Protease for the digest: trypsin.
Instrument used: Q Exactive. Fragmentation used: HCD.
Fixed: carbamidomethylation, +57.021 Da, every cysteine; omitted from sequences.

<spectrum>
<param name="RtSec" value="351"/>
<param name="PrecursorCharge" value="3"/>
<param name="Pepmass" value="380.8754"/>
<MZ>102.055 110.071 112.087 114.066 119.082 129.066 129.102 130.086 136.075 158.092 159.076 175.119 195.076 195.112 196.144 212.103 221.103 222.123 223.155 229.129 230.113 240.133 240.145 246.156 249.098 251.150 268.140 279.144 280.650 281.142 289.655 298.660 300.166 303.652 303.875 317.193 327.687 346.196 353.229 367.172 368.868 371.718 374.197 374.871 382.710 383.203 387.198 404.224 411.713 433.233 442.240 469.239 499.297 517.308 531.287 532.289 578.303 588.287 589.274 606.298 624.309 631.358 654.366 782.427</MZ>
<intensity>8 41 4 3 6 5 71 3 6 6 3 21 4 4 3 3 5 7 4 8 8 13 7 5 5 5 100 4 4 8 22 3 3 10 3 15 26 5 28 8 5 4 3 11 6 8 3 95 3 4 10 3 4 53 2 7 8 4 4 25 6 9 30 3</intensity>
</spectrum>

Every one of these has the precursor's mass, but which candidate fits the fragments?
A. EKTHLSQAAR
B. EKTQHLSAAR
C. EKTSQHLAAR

Choice B, EKTQHLSAAR.

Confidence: 99%
Assignments:
102.055	a1
110.071	imm H
112.087	imm R-NH3
158.092	y1-NH3
159.076	SA internal
175.119	y1
212.103	TQ-H2O internal
223.155	HL-CO internal
229.129	y2-NH3
230.113	TQ internal
240.133	b2-H2O
246.156	y2
251.150	HL internal
300.166	y3-NH3
303.652	b5-H2O²⁺
317.193	y3
327.687	y6²⁺
367.172	TQH internal
374.871	precursor-H2O³⁺
382.710	y7-H2O²⁺
383.203	y7-NH3²⁺
387.198	y4-NH3
404.224	y4
433.233	y8-H2O²⁺
442.240	y8²⁺
469.239	b4-H2O
499.297	y5-H2O
517.308	y5
606.298	b5-H2O
624.309	b5
654.366	y6
782.427	y7